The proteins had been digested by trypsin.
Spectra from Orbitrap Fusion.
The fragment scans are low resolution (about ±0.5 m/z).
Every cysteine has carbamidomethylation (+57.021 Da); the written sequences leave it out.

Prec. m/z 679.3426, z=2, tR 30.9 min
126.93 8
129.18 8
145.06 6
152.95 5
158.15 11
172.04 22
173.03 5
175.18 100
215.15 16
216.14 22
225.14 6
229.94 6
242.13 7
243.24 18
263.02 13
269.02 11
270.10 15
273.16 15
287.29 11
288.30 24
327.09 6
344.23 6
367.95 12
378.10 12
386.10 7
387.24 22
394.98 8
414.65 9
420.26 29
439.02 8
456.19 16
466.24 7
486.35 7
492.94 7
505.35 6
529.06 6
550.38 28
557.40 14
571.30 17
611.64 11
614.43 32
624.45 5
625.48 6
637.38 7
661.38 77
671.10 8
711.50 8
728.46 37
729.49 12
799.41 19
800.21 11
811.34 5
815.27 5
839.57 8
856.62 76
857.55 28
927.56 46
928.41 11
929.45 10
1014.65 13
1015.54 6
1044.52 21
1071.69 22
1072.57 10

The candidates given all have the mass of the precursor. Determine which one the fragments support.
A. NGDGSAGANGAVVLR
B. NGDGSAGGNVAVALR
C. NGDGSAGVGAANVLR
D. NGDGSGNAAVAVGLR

A, which is NGDGSAGANGAVVLR. Matches among the b and y ions: 15 for A, 11 for B, 12 for C and 9 for D.

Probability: 0.99
Matched peaks:
175.18	y1
288.30	y2
387.24	y3
486.35	y4
557.40	y5
614.43	y6
728.46	y7
799.41	y8
856.62	y9
927.56	y10
1014.65	y11
1071.69	y12
172.04	b2
287.29	b3
344.23	b4
158.15	y1-NH3
711.50	y7-NH3
839.57	y9-NH3
269.02	b3-H2O
270.10	b3-NH3
327.09	b4-NH3
729.49	y7 iso1
800.21	y8 iso1
857.55	y9 iso1
928.41	y10 iso1
1015.54	y11 iso1
1072.57	y12 iso1